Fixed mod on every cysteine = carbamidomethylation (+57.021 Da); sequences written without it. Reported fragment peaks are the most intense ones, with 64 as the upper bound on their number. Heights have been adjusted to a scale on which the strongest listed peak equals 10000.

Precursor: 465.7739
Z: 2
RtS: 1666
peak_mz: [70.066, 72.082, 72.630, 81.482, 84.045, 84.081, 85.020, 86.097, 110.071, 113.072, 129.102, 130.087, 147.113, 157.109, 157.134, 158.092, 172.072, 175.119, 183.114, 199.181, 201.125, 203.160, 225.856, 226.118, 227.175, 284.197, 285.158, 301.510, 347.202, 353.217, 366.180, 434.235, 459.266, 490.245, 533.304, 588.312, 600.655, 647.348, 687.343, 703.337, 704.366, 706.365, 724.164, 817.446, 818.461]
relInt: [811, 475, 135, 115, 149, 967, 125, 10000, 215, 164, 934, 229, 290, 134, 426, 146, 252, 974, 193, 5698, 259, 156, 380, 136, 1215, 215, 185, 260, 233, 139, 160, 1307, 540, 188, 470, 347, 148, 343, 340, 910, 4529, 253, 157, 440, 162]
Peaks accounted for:
72.082  imm. V
86.097  imm. L/I
157.109  y1-H2O+
158.092  y1-NH3+
172.072  GN internal
175.119  y1+
199.181  a2+
227.175  b2+
284.197  b3+
285.158  LGN internal
347.202  y3+
434.235  y4+
533.304  y5+
647.348  y6+
687.343  y7-NH3+
704.366  y7+
817.446  y8+
Sequences that fit:
1) LLGNVSATR (99%)
PTMs: none | Formula: C39H71N13O13 | Theoretical neutral mass: 929.5294 Da | Error: +4.1 ppm | Explained intensity: 75% | Precursor neutral mass: 929.533 Da | Stretches of unproven order: A7-T8

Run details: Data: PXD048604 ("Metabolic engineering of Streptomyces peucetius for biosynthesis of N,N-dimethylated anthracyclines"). Sample organism: Streptomyces peucetius subsp. caesius. Proteolytic enzyme: trypsin. Measured on Q Exactive HF (HCD).